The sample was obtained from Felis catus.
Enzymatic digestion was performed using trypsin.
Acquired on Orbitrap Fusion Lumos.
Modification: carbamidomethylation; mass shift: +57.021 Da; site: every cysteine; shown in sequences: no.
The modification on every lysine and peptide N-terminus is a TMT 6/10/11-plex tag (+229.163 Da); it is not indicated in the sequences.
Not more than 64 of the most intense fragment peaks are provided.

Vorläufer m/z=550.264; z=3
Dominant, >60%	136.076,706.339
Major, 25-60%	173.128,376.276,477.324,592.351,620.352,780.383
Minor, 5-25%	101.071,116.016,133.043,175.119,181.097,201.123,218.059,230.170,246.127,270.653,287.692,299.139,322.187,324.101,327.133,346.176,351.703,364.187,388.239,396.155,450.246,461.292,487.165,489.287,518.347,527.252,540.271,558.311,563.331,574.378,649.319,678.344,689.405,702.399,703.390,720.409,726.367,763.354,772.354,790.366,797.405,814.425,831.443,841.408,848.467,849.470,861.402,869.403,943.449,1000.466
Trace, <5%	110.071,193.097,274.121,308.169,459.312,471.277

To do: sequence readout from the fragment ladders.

The precursor, m/z 550.264 with charge state 3+, has neutral mass 1647.770 Da.

y-ion ladder, read starting at the C-terminus, from H2O plus a proton (19.018):
y1 175.119: +156.101 = R
y2 322.187: +147.068 = F
y3 450.246: +128.059 = Q
y4 563.331: +113.085 = L/I
y5 620.352: +57.021 = G
y6 780.383: +160.031 = C(+57.02)
y7 943.449: +163.066 = Y
y8 1000.466: +57.017 = G
Step from the last y ion to MH+: 648.31 = a gap, not read here

The b-ion series, read from the N-terminus, with a start of 1.007 (one proton):
b2 388.239: +387.232 = maybe A + S, or G + T, after taking off the terminal +229.16; order not shown
b3 489.287: +101.048 = T
b4 649.319: +160.032 = C(+57.02)
b5 706.339: +57.020 = G
b6 869.403: +163.064 = Y

Partial sequence: <387.232>TCGYCGLQFR. L stands for leucine or isoleucine, which have the same mass.

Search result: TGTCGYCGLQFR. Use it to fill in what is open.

(tmt)-TG weighs 387.232, for the gap of 387.232.
The peptide's calculated mass is 1647.770 Da.

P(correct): 0.99
Assigned peaks: 101.07 -> immonium Q | 133.04 -> immonium C(cam) | 136.08 -> immonium Y | 175.12 -> y1 | 230.17 -> cleaved tag | 322.19 -> y2 | 388.24 -> b2 | 450.25 -> y3 | 461.29 -> a3 | 471.28 -> b3-H2O | 489.29 -> b3 | 563.33 -> y4 | 620.35 -> y5 | 649.32 -> b4 | 678.34 -> a5 | 706.34 -> b5 | 763.35 -> y6-NH3 | 780.38 -> y6 | 841.41 -> a6 | 869.40 -> b6 | 943.45 -> y7 | 1000.47 -> y8